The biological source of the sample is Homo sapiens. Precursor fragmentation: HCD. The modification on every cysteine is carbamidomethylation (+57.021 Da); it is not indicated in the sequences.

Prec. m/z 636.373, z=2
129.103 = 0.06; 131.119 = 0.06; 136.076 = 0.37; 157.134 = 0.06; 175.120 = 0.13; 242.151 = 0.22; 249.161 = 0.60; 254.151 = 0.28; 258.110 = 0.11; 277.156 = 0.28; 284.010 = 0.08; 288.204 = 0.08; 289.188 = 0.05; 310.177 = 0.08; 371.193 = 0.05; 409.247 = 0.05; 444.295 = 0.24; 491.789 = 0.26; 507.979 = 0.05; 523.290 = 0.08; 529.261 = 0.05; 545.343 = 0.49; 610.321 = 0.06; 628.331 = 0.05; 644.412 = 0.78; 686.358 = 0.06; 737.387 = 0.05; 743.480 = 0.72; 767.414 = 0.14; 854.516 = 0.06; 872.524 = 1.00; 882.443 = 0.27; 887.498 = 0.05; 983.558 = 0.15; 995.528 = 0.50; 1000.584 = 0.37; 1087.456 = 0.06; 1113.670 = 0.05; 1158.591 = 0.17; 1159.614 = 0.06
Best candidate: GTLQEVVTGVLR
Posterior probability: 99%
Could also be: nothing close
Molecular formula: C55H98N16O18 | Bonds covered: 9 of 11 | Organism: Homo sapiens | Neutral mass: 1270.731 Da | Order not shown by the fragments: G1-T2, G9-V10
Explained peaks:
129.103 = 0.06 ?; 131.119 = 0.06 ?; 136.076 = 0.37 ?; 157.134 = 0.06 ?; 175.120 = 0.13 y1; 242.151 = 0.22 int LQ; 249.161 = 0.60 ?; 254.151 = 0.28 b3-18; 258.110 = 0.11 int QE; 277.156 = 0.28 ?; 284.010 = 0.08 ?; 288.204 = 0.08 y2; 289.188 = 0.05 ?; 310.177 = 0.08 ?; 371.193 = 0.05 int LQE; 409.247 = 0.05 ?; 444.295 = 0.24 y4; 491.789 = 0.26 y9-18(2+); 507.979 = 0.05 ?; 523.290 = 0.08 ?; 529.261 = 0.05 b5; 545.343 = 0.49 y5; 610.321 = 0.06 b6-18; 628.331 = 0.05 b6; 644.412 = 0.78 y6; 686.358 = 0.06 ?; 737.387 = 0.05 ?; 743.480 = 0.72 y7; 767.414 = 0.14 ?; 854.516 = 0.06 y8-18; 872.524 = 1.00 y8; 882.443 = 0.27 ?; 887.498 = 0.05 ?; 983.558 = 0.15 y9-17; 995.528 = 0.50 ?; 1000.584 = 0.37 y9; 1087.456 = 0.06 ?; 1113.670 = 0.05 y10; 1158.591 = 0.17 ?; 1159.614 = 0.06 ?